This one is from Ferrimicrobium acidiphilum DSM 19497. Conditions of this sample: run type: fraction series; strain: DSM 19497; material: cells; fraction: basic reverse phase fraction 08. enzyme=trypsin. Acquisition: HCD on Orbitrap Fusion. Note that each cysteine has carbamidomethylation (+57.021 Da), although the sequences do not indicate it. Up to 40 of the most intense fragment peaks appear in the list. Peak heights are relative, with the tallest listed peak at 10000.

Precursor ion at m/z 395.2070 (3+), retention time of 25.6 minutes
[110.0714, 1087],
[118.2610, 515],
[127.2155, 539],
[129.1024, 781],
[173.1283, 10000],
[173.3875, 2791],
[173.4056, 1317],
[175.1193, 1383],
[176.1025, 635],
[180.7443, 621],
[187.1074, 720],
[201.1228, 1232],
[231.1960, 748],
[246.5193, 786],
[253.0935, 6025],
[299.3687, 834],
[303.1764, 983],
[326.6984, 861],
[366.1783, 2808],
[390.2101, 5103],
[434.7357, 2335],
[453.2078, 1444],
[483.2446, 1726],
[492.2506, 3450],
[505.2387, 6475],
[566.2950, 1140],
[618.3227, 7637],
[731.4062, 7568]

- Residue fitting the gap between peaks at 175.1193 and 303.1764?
  A residue mass of 128.0586, that of glutamine (Q), matches the observed gap of 128.0571.

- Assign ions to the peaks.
  110.0714 H immonium; 173.1283 a2; 175.1193 y1; 201.1228 b2; 253.0935 int DH; 303.1764 y2; 366.1783 int LDH; 390.2101 y3; 434.7357 y7++; 453.2078 b4; 483.2446 y8-H2O++; 492.2506 y8++; 505.2387 y4; 566.2950 b5; 618.3227 y5; 731.4062 y6

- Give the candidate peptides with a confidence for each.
  * SLDHLLDSQR (prob. 99%)

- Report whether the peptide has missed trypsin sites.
  No missed sites.

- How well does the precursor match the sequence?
  The expected m/z is 395.2070, making the error -0.1 ppm.

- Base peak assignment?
  m/z: 173.1283 | Ion: a2 | Description: the first 2 residues (SL), charge 1+, minus CO